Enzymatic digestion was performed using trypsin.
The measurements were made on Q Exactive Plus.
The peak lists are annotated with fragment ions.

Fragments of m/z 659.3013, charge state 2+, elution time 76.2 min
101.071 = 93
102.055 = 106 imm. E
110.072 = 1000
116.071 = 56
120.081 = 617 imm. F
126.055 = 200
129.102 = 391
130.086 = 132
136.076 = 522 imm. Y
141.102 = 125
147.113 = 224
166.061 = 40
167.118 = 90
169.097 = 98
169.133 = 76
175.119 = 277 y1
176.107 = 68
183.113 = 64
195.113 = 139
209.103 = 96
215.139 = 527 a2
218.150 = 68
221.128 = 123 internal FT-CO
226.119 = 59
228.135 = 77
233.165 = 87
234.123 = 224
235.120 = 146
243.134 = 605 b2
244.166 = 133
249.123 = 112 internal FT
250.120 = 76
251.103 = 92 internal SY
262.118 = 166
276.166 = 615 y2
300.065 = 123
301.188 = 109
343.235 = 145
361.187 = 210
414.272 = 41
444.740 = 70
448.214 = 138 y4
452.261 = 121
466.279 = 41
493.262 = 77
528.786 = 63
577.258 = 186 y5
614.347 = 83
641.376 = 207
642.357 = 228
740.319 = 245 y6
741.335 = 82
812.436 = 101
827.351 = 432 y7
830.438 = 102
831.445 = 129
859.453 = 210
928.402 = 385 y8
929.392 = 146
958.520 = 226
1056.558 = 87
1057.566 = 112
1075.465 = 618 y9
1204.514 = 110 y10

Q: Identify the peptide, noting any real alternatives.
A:
1. IEFTSYEGDTR [almost certain]

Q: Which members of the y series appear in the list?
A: y1, y2, y4, y5, y6, y7, y8, y9 and y10.

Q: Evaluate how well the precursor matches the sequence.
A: The m/z should be 659.3015 in theory, so the error is -0.3 ppm.